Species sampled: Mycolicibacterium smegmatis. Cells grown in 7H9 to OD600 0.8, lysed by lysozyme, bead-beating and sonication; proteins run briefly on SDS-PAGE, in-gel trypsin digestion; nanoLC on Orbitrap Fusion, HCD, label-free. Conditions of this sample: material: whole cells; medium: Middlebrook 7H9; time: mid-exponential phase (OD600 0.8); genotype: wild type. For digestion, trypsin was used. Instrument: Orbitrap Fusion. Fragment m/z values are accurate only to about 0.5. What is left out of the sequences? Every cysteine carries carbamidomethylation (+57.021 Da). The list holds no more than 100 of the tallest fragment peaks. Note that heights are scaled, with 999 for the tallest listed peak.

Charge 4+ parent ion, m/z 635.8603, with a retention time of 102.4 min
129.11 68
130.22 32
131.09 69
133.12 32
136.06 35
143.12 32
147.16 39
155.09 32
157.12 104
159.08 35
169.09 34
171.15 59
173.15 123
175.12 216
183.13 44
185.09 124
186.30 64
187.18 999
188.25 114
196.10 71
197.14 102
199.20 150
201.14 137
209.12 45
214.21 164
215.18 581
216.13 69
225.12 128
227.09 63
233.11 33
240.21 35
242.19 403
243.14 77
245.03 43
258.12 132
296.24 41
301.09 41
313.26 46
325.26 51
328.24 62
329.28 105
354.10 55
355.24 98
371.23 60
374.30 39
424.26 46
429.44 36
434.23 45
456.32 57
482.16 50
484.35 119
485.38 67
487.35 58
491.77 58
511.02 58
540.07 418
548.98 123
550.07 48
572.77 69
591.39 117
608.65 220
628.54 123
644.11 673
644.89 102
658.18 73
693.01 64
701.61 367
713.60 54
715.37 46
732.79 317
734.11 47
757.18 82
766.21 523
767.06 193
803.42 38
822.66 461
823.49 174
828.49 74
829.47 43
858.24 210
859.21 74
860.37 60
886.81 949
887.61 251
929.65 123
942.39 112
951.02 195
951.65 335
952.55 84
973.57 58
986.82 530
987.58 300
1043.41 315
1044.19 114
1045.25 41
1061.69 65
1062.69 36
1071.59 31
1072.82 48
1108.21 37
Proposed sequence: TLIQLAEGALEDAHPVRLELPVR
Estimated probability: 0.99
Modifications: none
Formula: C113H190N32O34
Explained intensity: 53%
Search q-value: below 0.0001
From protein: Ferredoxin-dependent glutamate synthase 1 (MSMEG_3225, A0QXA1)
Location: 1247-1269
Taxon: Mycolicibacterium smegmatis
Residues whose order the peaks leave open: T1-L2, P15-E19, P21-V22
Peak assignments:
157.12: y1-H2O
175.12: y1
187.18: a2
197.14: b2-H2O
215.18: b2
328.24: b3
371.23: y3
456.32: b4
484.35: y4
540.07: y9++
548.98: y14+++
591.39: y16+++
608.65: y10++
644.11: y11++
701.61: y12++
766.21: y13++
822.66: y14++
858.24: y15++
886.81: y16++
951.02: y17++
986.82: y18++
1043.41: y19++